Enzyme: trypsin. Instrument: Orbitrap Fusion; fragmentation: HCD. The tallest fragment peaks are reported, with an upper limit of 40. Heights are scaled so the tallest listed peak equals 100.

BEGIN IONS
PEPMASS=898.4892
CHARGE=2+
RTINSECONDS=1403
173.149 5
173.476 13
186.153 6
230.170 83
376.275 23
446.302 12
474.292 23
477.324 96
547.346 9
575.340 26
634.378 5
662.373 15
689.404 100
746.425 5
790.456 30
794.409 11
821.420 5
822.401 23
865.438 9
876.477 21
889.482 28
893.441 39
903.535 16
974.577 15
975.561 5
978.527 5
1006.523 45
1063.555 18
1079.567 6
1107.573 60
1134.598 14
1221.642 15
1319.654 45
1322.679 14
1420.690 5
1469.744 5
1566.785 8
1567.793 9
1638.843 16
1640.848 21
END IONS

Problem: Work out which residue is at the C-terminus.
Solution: Lysine (K).

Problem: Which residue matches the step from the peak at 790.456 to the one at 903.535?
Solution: Measured gap 113.079 versus residue mass 113.084: a match to leucine or isoleucine (L/I).

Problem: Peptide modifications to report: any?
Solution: Yes; a TMT 6/10/11-plex tag on the N-terminus, carbamidomethylation on C5 and a TMT 6/10/11-plex tag on K12.

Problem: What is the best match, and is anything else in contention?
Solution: [+229.1629]-PFTSC[+57.0215]ALTPDTK[+229.1629]
Conf.: 0.99

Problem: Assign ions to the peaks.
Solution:
230.170	cleaved tag
376.275	y1+
446.302	a2+
474.292	b2+
477.324	y2+
547.346	a3+
575.340	b3+
634.378	a4+
662.373	b4+
689.404	y4+
790.456	y5+
794.409	a5+
822.401	b5+
889.482	prec-H2O++
893.441	b6+
903.535	y6+
974.577	y7+
978.527	a7+
1006.523	b7+
1107.573	b8+
1134.598	y8+
1221.642	y9+
1319.654	b10+
1322.679	y10+
1420.690	b11+
1469.744	y11+

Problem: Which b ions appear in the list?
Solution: b2, b3, b4, b5, b6, b7, b8, b10 and b11.

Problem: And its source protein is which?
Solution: Uncharacterized protein (CHLRE_18g750047v5, A0A2K3CNK7), residues 3742 to 3753 (other genes whose proteins hold it: 3).

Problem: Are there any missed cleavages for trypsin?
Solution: Missed cleavages: none.